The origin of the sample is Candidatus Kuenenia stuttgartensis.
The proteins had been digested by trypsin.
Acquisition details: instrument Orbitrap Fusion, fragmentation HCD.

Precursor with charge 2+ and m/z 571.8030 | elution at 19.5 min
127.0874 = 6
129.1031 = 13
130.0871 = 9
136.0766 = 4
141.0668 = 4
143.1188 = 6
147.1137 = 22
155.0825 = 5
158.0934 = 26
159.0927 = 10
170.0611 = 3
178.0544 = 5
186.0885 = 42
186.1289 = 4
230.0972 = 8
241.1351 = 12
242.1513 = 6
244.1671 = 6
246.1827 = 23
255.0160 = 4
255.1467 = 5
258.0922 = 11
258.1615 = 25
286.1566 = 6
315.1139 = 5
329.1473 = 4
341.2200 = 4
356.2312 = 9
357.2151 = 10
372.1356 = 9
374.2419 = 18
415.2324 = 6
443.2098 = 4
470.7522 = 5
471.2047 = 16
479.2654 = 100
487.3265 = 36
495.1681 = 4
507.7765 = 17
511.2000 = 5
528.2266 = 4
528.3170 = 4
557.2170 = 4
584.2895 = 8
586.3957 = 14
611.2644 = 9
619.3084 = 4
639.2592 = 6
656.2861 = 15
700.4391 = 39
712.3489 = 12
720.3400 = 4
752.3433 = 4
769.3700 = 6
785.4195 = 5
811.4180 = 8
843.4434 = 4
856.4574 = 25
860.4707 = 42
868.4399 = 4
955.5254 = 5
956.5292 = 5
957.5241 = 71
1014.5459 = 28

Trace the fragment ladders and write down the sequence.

With m/z 571.8030 and charge 2+, the precursor has a neutral mass of 1141.591 Da.

y series, reading in from the C-terminus, initial value water plus a proton (19.018):
y1 147.1137: +128.0959 = K
y2 246.1827: +99.0690 = V
y3 374.2419: +128.0592 = Q
y4 487.3265: +113.0846 = L/I
y5 586.3957: +99.0692 = V
y6 700.4391: +114.0434 = N
y7 860.4707: +160.0316 = C(+57.02)
y8 957.5241: +97.0534 = P
y9 1014.5459: +57.0218 = G
Subtract the last y ion from the whole peptide (MH+): 128.05 = A with the terminal +57.02

b series, N-terminal residue first, counted from a proton (1.007):
b2 186.0885: +185.0812 = possibly A + N, or G + Q
b 557.2170: +371.1285 = unidentified residues
b 656.2861: +99.0691 = V
b 769.3700: +113.0839 = L/I
Remainder from the last b ion to MH+ minus water: 355.22 = unidentified residues

The matched peptide reads [Carbamidomethyl]-AGPC[Carbamidomethyl]NVLQVK and has a calculated mass of 1141.591 Da. Caveat: nothing in these steps tells L from I.

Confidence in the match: 0.85
Annotation:
127.0874  GP-28 internal
129.1031  y1-18
130.0871  y1-17
147.1137  y1
155.0825  GP internal
158.0934  a2
186.0885  b2
230.0972  PC[Carbamidomethyl]-28 internal
242.1513  LQ internal
246.1827  y2
255.1467  a3
258.0922  PC[Carbamidomethyl] internal
315.1139  GPC[Carbamidomethyl] internal
341.2200  VLQ internal
356.2312  y3-18
357.2151  y3-17
372.1356  PC[Carbamidomethyl]N internal
374.2419  y3
470.7522  y8-17^2+
471.2047  PC[Carbamidomethyl]NV internal
479.2654  y8^2+
487.3265  y4
507.7765  y9^2+
557.2170  b5
584.2895  PC[Carbamidomethyl]NVL internal
586.3957  y5
639.2592  b6-17
656.2861  b6
700.4391  y6
712.3489  PC[Carbamidomethyl]NVLQ internal
752.3433  b7-17
769.3700  b7
843.4434  y7-17
860.4707  y7
957.5241  y8
1014.5459  y9